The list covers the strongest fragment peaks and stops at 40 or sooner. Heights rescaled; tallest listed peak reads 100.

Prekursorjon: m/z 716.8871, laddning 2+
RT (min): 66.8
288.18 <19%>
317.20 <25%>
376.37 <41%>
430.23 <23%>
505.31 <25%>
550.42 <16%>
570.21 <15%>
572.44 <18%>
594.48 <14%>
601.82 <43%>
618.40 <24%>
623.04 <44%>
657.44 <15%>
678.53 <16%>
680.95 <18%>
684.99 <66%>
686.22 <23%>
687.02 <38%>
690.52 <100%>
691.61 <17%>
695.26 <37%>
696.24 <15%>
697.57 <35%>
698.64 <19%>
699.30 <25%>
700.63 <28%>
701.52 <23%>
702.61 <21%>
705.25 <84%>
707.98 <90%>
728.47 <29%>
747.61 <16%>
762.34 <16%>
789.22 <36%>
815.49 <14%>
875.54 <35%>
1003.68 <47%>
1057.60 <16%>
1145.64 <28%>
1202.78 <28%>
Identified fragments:
  317.20 b3
  376.37 y1
  430.23 b4
  505.31 y2
  594.48 y8^2
  618.40 y3
  707.98 parent-H2O^2
  747.61 y4
  815.49 b7
  875.54 y5
  1003.68 y6
  1057.60 b9
Candidate sequences:
1. NMAIQQELEK(tmt) - 0.99
PTMs: a TMT 6/10/11-plex tag on K10
Molecular formula: C58[13C]4H106N15[15N]O20S
Calculated mass: 1431.7595 Da
Cleavages seen: 8 of 9
Organism: Homo sapiens

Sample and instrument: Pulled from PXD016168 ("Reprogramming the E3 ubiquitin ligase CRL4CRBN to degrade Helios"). Sample from Homo sapiens. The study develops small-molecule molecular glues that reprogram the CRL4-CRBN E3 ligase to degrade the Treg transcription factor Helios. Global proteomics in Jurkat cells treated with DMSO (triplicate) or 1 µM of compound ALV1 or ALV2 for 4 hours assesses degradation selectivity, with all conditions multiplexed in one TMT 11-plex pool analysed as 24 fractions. Sample details: run type: fraction series; strain: Jurkat; material: cells; health: T-cell acute lymphoblastic leukemia cell line; time: 4 hours; tmt channels: vehicle (DMSO) x3, ALV1 1 µM, ALV2 1 µM; fraction: 18. Protease for the digest: trypsin. Acquisition details: instrument Orbitrap Fusion Lumos, fragmentation CID. Fragment masses are of low resolution, good to about 0.5 m/z.